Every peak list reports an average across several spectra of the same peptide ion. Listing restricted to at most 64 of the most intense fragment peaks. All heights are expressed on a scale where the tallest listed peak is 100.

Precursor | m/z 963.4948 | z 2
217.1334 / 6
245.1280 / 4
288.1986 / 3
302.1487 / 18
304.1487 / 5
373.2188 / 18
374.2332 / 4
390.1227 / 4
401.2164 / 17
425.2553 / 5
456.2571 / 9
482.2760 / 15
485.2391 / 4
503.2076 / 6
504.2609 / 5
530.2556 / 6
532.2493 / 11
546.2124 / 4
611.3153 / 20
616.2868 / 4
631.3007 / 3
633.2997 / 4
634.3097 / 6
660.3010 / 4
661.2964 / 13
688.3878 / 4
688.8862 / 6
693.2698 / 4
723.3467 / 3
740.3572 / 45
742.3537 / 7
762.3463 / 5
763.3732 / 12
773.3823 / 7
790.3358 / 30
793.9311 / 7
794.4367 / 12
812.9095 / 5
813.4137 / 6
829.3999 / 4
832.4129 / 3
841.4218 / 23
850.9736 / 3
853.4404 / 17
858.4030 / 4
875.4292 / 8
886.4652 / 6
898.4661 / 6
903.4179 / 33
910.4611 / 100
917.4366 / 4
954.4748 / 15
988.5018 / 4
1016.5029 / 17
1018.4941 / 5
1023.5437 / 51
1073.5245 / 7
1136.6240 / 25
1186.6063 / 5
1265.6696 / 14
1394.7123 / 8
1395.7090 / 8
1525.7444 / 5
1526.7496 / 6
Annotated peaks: y2 288.1986 | y3 425.2553 | y4 482.2760 | y5 611.3153 | y6 740.3572 | y7 853.4404 | y8 910.4611 | y9 1023.5437 | y10 1136.6240 | y11 1265.6696 | y12 1394.7123 | y13 1525.7444 | y13 2+ 763.3732 | y14 2+ 812.9095 | y15 2+ 841.4218 | b2 245.1280 | b3 302.1487 | b4 401.2164 | b5 532.2493 | b6 661.2964 | b7 790.3358 | b8 903.4179 | b9 1016.5029 | b10 1073.5245 | b11 1186.6063 | y15-H2O 2+ 832.4129 | a2 217.1334 | a4 373.2188 | a5 504.2609 | a6 633.2997 | a7 762.3463 | a8 875.4292 | a9 988.5018 | precursor-H2O 2+ 954.4748 | internal MEE 390.1227 | internal MEEL 503.2076 | y14 2+ 13C 813.4137 | y12 13C 1395.7090 | y13 13C 1526.7496
Peptide matches:
1. MLGVMEELLGLEEGHIR | secure
Molecular formula: C83H140N22O26S2 | Monoisotopic mass: 1924.9751 Da | Share of listed intensity explained: 82% | Bonds covered: 14 of 16 | Residues the ladder does not order: M1-L2, I16-R17

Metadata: The biological material was derived from Zea mays. Fragmentation = CID.